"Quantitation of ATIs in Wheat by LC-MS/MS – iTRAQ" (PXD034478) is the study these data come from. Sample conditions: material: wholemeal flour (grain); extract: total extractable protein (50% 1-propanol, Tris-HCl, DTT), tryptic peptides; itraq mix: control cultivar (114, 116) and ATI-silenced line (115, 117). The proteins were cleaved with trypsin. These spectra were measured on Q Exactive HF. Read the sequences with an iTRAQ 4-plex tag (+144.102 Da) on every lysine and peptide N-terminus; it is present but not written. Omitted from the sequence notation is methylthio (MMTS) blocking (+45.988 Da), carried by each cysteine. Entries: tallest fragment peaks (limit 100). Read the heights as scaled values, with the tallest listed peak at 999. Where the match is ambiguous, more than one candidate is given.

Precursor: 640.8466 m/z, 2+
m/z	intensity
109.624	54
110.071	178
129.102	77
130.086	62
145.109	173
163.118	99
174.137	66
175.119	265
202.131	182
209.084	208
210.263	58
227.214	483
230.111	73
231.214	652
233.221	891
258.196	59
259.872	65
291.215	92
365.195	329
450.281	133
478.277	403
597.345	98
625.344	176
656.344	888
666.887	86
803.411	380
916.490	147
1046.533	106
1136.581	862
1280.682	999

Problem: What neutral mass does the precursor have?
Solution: 1279.679 Da; that is (m/z − 1.00728) times 2.

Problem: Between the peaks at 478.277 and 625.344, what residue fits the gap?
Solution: Here the gap is 147.067, a match for phenylalanine (F) with its residue mass of 147.068.

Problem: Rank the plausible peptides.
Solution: GYLFPQNAAR (secure)

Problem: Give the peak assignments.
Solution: p at 1280.68 | y6 at 656.34 | b3 at 478.28 | y7 at 803.41 | b2 at 365.20 | y1 at 175.12 | b1 at 202.13 | b4 at 625.34 | whole tag at 145.11 | y8 at 916.49 | a3 at 450.28 | a4 at 597.35 | a1 at 174.14

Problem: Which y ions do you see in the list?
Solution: y1, y6, y7 and y8.